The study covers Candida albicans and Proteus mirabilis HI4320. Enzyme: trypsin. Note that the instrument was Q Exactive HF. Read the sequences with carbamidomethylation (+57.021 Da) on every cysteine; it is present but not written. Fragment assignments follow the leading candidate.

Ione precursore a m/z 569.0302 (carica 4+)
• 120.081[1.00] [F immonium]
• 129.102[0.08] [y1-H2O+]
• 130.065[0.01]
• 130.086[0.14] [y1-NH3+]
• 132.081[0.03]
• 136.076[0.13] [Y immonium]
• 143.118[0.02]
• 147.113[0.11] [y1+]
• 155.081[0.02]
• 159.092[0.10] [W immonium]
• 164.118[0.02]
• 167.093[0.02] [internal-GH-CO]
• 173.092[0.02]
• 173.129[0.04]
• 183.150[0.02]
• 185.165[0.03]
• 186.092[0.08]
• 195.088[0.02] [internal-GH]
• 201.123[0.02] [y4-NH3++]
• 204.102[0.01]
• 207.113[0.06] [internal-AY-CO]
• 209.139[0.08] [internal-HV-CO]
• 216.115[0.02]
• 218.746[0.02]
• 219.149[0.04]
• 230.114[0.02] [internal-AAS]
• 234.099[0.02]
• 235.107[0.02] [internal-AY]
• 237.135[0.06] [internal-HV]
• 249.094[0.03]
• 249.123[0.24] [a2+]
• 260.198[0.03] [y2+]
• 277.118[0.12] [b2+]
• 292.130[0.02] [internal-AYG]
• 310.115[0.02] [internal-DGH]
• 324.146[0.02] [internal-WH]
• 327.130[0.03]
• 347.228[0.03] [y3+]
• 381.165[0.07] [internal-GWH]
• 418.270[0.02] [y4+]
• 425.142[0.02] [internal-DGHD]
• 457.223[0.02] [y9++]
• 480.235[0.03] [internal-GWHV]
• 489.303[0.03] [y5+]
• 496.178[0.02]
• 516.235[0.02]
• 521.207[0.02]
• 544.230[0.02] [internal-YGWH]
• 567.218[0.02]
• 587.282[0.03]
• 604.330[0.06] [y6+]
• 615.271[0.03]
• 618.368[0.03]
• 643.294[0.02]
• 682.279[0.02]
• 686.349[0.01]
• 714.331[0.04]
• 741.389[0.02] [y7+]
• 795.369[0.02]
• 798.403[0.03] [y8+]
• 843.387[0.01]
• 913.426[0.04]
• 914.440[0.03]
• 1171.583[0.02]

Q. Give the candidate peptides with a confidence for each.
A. FEAYGWHVISGIDGHDAASIK - very high, 99%

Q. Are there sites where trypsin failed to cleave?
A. None present.